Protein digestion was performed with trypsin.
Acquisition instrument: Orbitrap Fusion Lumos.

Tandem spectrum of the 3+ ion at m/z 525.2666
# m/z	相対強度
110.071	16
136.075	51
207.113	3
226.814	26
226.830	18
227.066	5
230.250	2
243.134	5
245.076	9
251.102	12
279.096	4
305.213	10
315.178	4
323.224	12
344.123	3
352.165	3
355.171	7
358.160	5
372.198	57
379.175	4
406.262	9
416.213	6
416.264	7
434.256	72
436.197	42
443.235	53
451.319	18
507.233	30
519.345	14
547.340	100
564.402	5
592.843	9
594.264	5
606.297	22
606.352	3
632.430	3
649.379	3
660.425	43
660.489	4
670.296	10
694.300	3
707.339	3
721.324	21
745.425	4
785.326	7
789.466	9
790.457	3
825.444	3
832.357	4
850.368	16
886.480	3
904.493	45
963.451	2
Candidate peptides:
- [+304.2071]-EILEDYAGGM[+15.9949]R [99%]
PTMs: a TMTpro tag on the N-terminus and oxidation on M10 | Molecular formula: C61[13C]7H109N15[15N]2O23S | Calculated monoisotopic mass: 1572.7778 Da | Matched intensity: 80% | Bonds covered: 8 of 10 | Precursor neutral mass: 1572.778 Da | Order taken from the database: G9-R11
Matched peaks:
547.340	b2
434.256	b1
372.198	y4-CH4SO
443.235	y5-CH4SO
136.075	immonium Y
904.493	b5
660.425	b3
436.197	y4
507.233	y5
606.297	y6-CH4SO
721.324	y7-CH4SO
850.368	y8-CH4SO
519.345	a2
251.102	DY-CO internal
305.213	tag ion
670.296	y6
406.262	a1
245.076	ED internal
789.466	b4
785.326	y7
358.160	LED internal
243.134	LE internal
227.066	ED-H2O internal
279.096	DY internal
315.178	y3-CH4SO
379.175	y3
886.480	b5-H2O
632.430	a3
963.451	y9-CH4SO